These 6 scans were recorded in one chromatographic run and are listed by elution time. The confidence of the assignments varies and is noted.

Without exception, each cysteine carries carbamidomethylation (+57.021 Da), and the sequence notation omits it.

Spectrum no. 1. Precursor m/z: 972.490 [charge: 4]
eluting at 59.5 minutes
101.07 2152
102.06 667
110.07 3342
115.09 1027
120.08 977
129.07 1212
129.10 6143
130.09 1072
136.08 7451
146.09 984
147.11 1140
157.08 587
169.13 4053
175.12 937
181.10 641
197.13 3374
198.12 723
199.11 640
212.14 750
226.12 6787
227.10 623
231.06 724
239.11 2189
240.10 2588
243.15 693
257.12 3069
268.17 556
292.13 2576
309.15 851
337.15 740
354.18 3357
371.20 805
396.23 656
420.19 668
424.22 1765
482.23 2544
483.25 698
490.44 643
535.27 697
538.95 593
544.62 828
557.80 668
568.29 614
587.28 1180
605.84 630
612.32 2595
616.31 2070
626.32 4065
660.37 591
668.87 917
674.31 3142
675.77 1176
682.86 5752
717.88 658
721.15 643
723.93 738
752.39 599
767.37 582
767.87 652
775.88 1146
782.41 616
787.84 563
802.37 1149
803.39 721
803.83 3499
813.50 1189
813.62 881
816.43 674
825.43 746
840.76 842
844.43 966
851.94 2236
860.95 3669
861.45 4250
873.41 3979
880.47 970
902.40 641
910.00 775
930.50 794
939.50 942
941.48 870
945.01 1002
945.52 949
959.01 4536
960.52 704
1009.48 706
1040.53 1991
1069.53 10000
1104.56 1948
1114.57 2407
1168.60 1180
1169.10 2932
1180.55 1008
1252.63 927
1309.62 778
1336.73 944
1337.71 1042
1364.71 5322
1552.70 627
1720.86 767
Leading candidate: RPLEQQQPHHIPTSAPVYQQPQQQPVAQSYGGYK at M+1
Confidence: medium, 70%
Could also be: RPLEQQQPHHIPTSAPVYQQ(+0.98)PQQQPVAQSYGGYK - very low, 10%
Matched peaks under the best match:
101.07: Imm-Q
102.06: Imm-E
110.07: Imm-H
129.10: y(1)-H2O
130.09: y(1)-NH3
136.08: Imm-Y
147.11: y(1)
169.13: int PV-CO
175.12: b(3)-H2O++
181.10: int PT-H2O
197.13: int PV
198.12: int QP-CO
199.11: int PT
226.12: int QP
257.12: int QQ
268.17: int APV
292.13: int YQ
354.18: int QQP
396.23: int QPVA
420.19: int YQQ
424.22: y(4)
482.23: int QQQP
535.27: y(10)++
557.80: b(9)++
587.28: y(5)
616.31: int PVYQQ
626.32: b(10)++
674.31: y(6)
682.86: b(11)++
767.37: y(14)-NH3++
767.87: y(14)-NH3++ 13C
775.88: y(14)++
802.37: y(7)
816.43: b(14)-H2O++
825.43: b(14)++
851.94: b(15)-H2O++
860.95: b(15)++
861.45: b(15)++ 13C
873.41: y(8)
880.47: b(7)
959.01: b(17)++
1040.53: b(18)++
1069.53: y(10)
1104.56: b(19)++
1114.57: b(9)
1168.60: b(20)++
1169.10: b(20)++ 13C
1180.55: y(11)-NH3
1252.63: y(23)-H2O++
1336.73: a(11)
1364.71: b(11)
1720.86: b(15)

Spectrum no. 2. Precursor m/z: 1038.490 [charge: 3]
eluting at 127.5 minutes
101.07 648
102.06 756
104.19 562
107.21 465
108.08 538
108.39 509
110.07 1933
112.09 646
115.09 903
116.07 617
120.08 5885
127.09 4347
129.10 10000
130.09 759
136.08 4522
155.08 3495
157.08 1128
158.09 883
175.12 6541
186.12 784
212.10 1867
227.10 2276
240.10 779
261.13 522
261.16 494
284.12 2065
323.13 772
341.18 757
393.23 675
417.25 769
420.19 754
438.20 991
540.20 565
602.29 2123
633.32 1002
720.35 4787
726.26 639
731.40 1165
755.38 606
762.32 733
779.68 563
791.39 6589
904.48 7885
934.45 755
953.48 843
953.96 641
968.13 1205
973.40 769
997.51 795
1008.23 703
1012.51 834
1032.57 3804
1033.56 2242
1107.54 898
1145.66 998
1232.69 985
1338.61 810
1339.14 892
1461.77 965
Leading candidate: GPGPEGGGGGSYFSGQGSDTGASLKLASSELER at M+1
Confidence: fairly high, 90%
Matched peaks:
101.07: Imm-Q
102.06: Imm-E
112.09: Imm-R-NH3
120.08: Imm-F
127.09: a(2)
136.08: Imm-Y
155.08: b(2)
158.09: y(1)-NH3
175.12: y(1)
212.10: b(3)
227.10: int PE
284.12: int GPE
417.25: y(3)
420.19: b(5)-H2O
438.20: b(5)
633.32: y(5)
720.35: y(6)
731.40: y(14)++
791.39: y(7)
904.48: y(8)
953.48: y(19)++
973.40: b(12)
1032.57: y(9)
1145.66: y(10)
1232.69: y(11)
1461.77: y(14)

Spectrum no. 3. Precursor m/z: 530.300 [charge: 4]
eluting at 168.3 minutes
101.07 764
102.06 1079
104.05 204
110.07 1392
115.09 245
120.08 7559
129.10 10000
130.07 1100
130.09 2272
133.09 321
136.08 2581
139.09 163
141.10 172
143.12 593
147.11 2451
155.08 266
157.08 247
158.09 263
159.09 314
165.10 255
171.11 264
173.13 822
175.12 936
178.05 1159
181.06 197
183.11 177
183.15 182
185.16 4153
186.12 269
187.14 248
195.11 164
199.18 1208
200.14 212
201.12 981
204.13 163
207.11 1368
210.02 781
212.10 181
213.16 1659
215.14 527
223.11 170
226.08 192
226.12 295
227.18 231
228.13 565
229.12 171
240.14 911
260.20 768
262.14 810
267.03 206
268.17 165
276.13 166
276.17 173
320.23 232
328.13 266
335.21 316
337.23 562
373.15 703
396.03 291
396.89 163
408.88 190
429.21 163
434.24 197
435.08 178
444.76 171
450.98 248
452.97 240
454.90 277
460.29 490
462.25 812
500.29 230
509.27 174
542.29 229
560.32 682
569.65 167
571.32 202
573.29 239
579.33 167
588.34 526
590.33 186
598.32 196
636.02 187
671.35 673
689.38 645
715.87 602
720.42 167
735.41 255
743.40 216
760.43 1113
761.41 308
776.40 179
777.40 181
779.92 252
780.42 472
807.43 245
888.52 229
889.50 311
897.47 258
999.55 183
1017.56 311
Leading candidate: VLISFKANDIEKAVQSLDK
Confidence: high, 99%
Matched peaks:
101.07: Imm-Q
102.06: Imm-E
120.08: Imm-F
129.10: y(1)-H2O
130.09: y(1)-NH3
147.11: y(1)
185.16: a(2)
213.16: b(2)
262.14: y(2)
429.21: int KAND
434.24: int SFKA
444.76: y(8)++
462.25: y(4)
509.27: y(9)++
573.29: y(5)-NH3
590.33: y(5)
598.32: y(16)+++
636.02: y(17)+++
671.35: y(12)-H2O++
689.38: y(6)
715.87: y(13)++
743.40: y(7)-NH3
760.43: y(7)
779.92: y(14)++
780.42: y(14)++ 13C
888.52: y(8)
999.55: y(9)-H2O
1017.56: y(9)

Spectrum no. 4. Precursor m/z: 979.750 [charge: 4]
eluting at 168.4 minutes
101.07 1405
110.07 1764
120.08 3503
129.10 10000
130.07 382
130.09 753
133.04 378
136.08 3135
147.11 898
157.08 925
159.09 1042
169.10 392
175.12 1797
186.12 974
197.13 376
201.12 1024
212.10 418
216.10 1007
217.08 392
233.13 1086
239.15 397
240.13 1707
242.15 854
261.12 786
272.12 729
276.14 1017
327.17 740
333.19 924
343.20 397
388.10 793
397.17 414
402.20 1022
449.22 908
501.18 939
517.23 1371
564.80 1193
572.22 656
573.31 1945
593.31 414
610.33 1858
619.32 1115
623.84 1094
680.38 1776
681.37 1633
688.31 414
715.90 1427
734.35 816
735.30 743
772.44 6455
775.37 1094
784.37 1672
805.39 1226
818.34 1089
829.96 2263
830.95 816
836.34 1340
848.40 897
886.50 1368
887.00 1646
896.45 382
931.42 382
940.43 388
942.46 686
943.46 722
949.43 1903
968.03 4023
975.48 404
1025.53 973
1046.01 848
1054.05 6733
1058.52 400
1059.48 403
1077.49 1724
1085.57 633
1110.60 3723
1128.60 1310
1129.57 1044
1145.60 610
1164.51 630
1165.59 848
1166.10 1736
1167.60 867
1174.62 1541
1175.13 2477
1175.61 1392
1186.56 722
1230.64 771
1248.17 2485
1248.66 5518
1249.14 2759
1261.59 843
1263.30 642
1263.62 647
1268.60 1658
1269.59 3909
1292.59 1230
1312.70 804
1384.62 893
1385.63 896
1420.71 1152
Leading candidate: KGTDDSMTLQSQKFQIGDYLDIAITPPNRAPPPSGR at M+1
Confidence: fairly high, 90%
Matched peaks:
101.07: Imm-Q
120.08: Imm-F
136.08: Imm-Y
169.10: b(2)-NH3
175.12: y(1)
186.12: b(2)
212.10: int PN
216.10: int QS
217.08: int TD
242.15: int LQ
276.14: int FQ
402.20: b(4)
517.23: b(5)
564.80: y(11)-NH3++
573.31: y(11)++
593.31: y(6)-NH3
610.33: y(6)
623.84: y(12)++
680.38: y(13)++
681.37: y(7)
715.90: y(14)++
735.30: b(7)
772.44: y(15)++
775.37: b(14)-H2O++
784.37: b(14)++
818.34: b(8)-H2O
829.96: y(16)++
836.34: b(8)
848.40: b(15)++
886.50: y(17)++
887.00: y(17)++ 13C
896.45: b(16)-NH3++
931.42: b(9)-H2O
949.43: b(9)
968.03: y(18)++
1025.53: y(19)++
1054.05: y(20)++
1059.48: b(10)-H2O
1077.49: b(10)
1110.60: y(21)++
1128.60: y(11)-NH3
1164.51: b(11)
1166.10: y(22)-NH3++
1174.62: y(22)++
1175.13: y(22)++ 13C
1186.56: b(21)++
1248.17: y(23)++
1292.59: b(12)

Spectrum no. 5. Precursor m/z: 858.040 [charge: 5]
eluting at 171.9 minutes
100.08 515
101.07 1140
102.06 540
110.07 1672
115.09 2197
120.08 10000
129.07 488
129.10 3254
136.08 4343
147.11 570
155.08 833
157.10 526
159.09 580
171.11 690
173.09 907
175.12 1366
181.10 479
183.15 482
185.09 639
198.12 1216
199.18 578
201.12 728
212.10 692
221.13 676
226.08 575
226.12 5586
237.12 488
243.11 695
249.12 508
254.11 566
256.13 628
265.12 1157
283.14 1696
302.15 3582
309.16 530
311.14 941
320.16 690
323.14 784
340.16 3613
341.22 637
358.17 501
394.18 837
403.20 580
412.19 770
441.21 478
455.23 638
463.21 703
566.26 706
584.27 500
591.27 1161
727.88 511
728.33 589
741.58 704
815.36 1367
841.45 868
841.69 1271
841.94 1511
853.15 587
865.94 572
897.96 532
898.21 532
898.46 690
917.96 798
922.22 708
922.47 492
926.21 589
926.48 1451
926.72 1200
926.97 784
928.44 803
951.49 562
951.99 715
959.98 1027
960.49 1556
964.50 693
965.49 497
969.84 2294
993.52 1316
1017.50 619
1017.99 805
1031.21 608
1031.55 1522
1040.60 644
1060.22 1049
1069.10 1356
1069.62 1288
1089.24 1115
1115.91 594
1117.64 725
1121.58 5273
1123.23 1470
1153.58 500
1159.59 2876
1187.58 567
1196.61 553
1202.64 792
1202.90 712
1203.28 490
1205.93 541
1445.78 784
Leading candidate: ATFYTPQNPSSLAPAPLRPLEDREQLYSTILSHQCQR at M+1
Confidence: fairly high, 85%
Matched peaks:
101.07: Imm-Q
102.06: Imm-E
110.07: Imm-H
120.08: Imm-F
136.08: Imm-Y
155.08: b(2)-H2O
173.09: b(2)
175.12: y(1)
302.15: b(3)-H2O
320.16: b(3)
340.16: int PQN
394.18: int TFY-H2O
412.19: int TFY
441.21: int TPQN
463.21: y(3)
566.26: b(5)-H2O
584.27: b(5)
591.27: y(4)
728.33: y(5)
815.36: y(6)
928.44: y(7)
959.98: y(15)++
960.49: y(15)++ 13C
969.84: y(24)+++
993.52: y(25)+++
1017.50: y(16)++
1031.21: y(26)+++
1031.55: y(26)+++ 13C
1060.22: y(27)+++
1089.24: y(28)+++
1121.58: y(29)+++
1159.59: y(30)+++

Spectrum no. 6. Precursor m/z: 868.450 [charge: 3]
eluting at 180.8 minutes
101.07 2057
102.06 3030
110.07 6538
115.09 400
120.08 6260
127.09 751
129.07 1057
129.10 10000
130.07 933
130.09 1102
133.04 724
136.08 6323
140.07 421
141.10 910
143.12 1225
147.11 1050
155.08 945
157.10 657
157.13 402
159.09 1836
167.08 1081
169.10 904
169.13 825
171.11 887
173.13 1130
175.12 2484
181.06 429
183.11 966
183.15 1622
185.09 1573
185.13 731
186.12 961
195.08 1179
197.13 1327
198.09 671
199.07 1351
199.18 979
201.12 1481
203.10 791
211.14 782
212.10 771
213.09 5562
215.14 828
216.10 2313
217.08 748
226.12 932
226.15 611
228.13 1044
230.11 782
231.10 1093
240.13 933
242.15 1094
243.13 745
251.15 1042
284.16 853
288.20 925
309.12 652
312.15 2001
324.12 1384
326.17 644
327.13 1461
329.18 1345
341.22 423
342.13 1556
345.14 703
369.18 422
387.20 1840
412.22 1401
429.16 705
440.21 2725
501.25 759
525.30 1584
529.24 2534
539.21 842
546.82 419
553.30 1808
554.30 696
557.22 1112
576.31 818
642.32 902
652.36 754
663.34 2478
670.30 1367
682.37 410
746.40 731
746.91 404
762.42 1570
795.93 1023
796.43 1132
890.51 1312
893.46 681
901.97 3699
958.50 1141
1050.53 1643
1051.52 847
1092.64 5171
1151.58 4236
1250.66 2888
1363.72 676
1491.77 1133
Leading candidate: ETESQLLPDVGAIVTCKVSSINSR
Confidence: high, 99%
Matched peaks:
101.07: Imm-Q
102.06: a(1)
133.04: Imm-C(cam)
175.12: y(1)
203.10: a(2)
213.09: b(2)-H2O
228.13: int VGA
231.10: b(2)
242.15: int GAI
312.15: int PDV
326.17: int LPD
327.13: int ESQ-H2O
329.18: int SQL
341.22: int VGAI
342.13: b(3)-H2O
345.14: int ESQ
429.16: b(4)-H2O
440.21: int PDVGA
553.30: int PDVGAI
557.22: b(5)-H2O
576.31: y(5)
663.34: y(6)
670.30: b(6)-H2O
682.37: y(12)++
746.40: y(14)++
762.42: y(7)
795.93: y(15)++
796.43: y(15)++ 13C
890.51: y(8)
893.46: y(17)-NH3++
901.97: y(17)++
958.50: y(18)++
1050.53: y(9)
1151.58: y(10)
1250.66: y(11)
1363.72: y(12)
1491.77: y(14)

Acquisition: The sample material stems from Homo sapiens. The sample: material: peripheral blood mononuclear cells; treatment: inflammatory stimulation plus dexamethasone; extract: nuclear proteins; method: Q Exactive LC-MS/MS. Digestion enzyme: trypsin. Precursor fragmentation: HCD.